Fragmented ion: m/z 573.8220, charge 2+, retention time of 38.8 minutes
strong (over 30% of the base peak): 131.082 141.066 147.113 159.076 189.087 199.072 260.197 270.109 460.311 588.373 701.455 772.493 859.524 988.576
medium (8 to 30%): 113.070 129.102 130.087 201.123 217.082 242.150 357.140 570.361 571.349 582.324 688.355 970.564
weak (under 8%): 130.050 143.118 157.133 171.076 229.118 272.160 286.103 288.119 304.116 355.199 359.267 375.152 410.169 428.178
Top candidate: ASESALQTVIK
Assignment confidence: confident, 99%
Formula: C49H87N13O18
Backbone bonds with an ion: 9 of 10
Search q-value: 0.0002
Fragment matches:
- y1-H2O, 129.102
- y1-NH3, 130.087
- a2, 131.082
- b2-H2O, 141.066
- y1, 147.113
- b2, 159.076
- int SE-CO, 189.087
- int SE-H2O, 199.072
- int TV, 201.123
- int SE, 217.082
- int LQ, 242.150
- y2, 260.197
- b3-H2O, 270.109
- int SAL, 272.160
- int SES-H2O, 286.103
- b3, 288.119
- int SES, 304.116
- b4-H2O, 357.140
- y3, 359.267
- b4, 375.152
- b5-H2O, 428.178
- y4, 460.311
- y5-H2O, 570.361
- y5-NH3, 571.349
- y5, 588.373
- y6, 701.455
- y7, 772.493
- y8, 859.524
- y9-H2O, 970.564
- y9, 988.576

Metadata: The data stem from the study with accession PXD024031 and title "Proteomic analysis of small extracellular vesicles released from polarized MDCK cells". The biological material was derived from Canis lupus familiaris. Experimental condition: strain: MDCK; material: small extracellular vesicles (100,000 g pellet) from conditioned medium; medium: culture medium without fetal bovine serum. The protease used was trypsin. The mass spectrometer was Q Exactive.